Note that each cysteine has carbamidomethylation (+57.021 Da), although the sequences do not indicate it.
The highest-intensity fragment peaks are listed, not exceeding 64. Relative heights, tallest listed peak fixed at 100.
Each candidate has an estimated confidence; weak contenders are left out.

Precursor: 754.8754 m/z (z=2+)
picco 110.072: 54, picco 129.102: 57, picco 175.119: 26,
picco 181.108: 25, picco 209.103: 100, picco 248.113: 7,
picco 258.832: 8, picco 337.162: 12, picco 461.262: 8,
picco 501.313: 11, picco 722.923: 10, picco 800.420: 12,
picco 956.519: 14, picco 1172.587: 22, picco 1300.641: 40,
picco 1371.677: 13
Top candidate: HAGASEGVSPDAALAR
Match probability: 0.90
Other candidates: n/a
PTMs: none | Chemical formula: C62H101N21O23 | Mass error: -1.1 ppm | Bond coverage: 7 of 15 | Neutral mass: 1507.736 Da | Stretches of unproven order: G3-A4, S5-E6, G7-V8, S9-D11, A12-A15
Fragment assignments:
175.119 → y1+
501.313 → y5+
800.420 → y8+
956.519 → y10+
1172.587 → y12+
1300.641 → y14+
1371.677 → y15+
209.103 → b2+
337.162 → b4+
248.113 → b3-H2O+
181.108 → a2+
110.072 → imm H

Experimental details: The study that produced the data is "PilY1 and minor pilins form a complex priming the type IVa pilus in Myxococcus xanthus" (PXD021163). The sample analysed here came from Myxococcus xanthus DK 1622. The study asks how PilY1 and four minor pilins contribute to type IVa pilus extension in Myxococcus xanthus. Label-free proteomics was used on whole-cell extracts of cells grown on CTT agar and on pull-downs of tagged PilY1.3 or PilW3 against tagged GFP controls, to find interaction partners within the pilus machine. Recorded for this sample: strain: DK1622 derivative. Proteins were digested with trypsin. What were the spectra measured on? Q Exactive.